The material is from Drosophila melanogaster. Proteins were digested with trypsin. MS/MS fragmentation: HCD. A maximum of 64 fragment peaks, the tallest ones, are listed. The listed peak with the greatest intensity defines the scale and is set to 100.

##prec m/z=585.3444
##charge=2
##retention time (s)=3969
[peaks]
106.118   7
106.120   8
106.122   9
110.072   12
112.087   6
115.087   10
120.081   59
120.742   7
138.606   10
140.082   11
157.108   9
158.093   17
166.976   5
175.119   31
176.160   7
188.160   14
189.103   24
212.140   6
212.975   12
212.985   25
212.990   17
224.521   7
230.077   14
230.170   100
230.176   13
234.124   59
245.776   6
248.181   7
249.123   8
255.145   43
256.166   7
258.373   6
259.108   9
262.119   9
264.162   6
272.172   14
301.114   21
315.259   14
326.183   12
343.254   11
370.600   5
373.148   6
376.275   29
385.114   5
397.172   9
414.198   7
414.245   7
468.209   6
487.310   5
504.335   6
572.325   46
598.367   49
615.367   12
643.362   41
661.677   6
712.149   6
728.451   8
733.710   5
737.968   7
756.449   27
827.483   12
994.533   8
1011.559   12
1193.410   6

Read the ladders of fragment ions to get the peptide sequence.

With m/z 585.3444 and charge 2+, the precursor has a neutral mass of 1168.674 Da.

y ladder, read from the C-terminal end, beginning with water plus a proton (19.018):
y1 175.119: +156.101 = R
y2 272.172: +97.053 = P
y4 414.245: +142.073 = perhaps A + A
y6 598.367: +184.122 = a gap, perhaps A + L/I
Subtracting the last y ion from MH+: 571.31 = a gap of unknown composition

The b-ion series, read from the N-terminus, with a start of 1.007 (one proton):
b1 343.254: +342.247 = L/I with the terminal +229.16
b3 572.325: +229.071 = a gap, perhaps D + N
b4 643.362: +71.037 = A
b5 756.449: +113.087 = L/I
b6 827.483: +71.034 = A
Going from the last b ion to the whole peptide (MH+ minus water): 324.19 = a gap of unknown composition

Across the two ladders, b 827.483 to the complement of y 272.172: 71.03 = A

These singly charged ions give only part of the sequence: [TMT6plex]-L[gap 229.071]ALAAPR. Leu and Ile weigh the same, so both are written L.

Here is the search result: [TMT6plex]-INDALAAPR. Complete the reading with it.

229.071: ND, 229.070 by calculation
Total: 1168.677 Da calculated, 1168.674 Da from the precursor.

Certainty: confident
Assignments: 175.119: y1, 272.172: y2, 414.245: y4, 598.367: y6, 343.254: b1, 572.325: b3, 643.362: b4, 756.449: b5, 827.483: b6, 157.108: y1-H2O, 158.093: y1-NH3, 255.145: y2-NH3, 326.183: y3-NH3, 315.259: a1, 615.367: a4, 728.451: a5, 256.166: internal ALA, 301.114: internal NDA, 414.198: internal NDAL, 112.087: immonium R-NH3, 230.170: tag ion